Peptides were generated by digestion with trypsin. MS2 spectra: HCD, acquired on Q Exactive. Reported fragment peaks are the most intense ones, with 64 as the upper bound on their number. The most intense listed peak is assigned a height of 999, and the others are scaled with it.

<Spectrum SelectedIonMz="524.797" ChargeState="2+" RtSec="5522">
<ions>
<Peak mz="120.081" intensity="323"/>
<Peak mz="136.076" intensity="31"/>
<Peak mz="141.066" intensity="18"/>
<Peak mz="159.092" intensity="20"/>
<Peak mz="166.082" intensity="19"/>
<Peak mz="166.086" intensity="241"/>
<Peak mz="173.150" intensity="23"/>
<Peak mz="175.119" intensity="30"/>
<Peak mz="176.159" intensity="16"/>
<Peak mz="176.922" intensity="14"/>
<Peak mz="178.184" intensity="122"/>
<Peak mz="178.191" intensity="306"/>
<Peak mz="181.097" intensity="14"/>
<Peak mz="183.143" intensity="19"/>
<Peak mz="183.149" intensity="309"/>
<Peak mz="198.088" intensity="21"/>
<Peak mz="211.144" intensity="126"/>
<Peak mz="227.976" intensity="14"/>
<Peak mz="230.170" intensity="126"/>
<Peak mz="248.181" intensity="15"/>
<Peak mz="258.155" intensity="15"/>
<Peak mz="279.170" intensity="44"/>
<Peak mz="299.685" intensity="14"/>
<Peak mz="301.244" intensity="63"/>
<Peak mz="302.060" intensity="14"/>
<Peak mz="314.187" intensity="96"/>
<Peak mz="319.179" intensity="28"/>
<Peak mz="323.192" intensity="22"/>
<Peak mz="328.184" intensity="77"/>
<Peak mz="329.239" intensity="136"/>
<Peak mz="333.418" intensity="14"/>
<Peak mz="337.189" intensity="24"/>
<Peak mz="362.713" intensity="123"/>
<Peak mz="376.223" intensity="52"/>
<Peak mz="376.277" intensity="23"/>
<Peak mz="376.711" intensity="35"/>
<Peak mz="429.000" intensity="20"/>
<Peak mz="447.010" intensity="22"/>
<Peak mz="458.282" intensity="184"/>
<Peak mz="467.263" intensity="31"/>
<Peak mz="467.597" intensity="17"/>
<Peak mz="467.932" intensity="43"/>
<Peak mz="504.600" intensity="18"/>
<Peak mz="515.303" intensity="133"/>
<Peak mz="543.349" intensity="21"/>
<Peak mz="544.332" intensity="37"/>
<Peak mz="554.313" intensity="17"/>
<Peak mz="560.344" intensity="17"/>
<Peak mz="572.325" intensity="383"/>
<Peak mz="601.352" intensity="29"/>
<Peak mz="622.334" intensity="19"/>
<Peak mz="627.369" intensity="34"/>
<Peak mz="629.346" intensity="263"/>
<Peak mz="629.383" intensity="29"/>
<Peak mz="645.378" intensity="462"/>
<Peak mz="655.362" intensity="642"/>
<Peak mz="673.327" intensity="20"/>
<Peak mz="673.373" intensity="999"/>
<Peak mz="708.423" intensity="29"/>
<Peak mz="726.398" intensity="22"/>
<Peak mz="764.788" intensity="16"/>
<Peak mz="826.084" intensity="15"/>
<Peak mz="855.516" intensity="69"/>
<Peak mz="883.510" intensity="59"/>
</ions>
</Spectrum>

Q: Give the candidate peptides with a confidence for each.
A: [+229.1629]-VEGGTPLF (prob. 99%)

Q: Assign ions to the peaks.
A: 120.081 = imm F; 166.086 = y1; 183.149 = PL-CO internal; 211.144 = PL internal; 230.170 = cleaved tag; 279.170 = y2; 301.244 = a1; 329.239 = b1; 376.223 = y3; 458.282 = b2; 515.303 = b3; 544.332 = a4; 554.313 = b4-H2O; 572.325 = b4; 645.378 = a5; 655.362 = b5-H2O; 673.373 = b5; 855.516 = a7; 883.510 = b7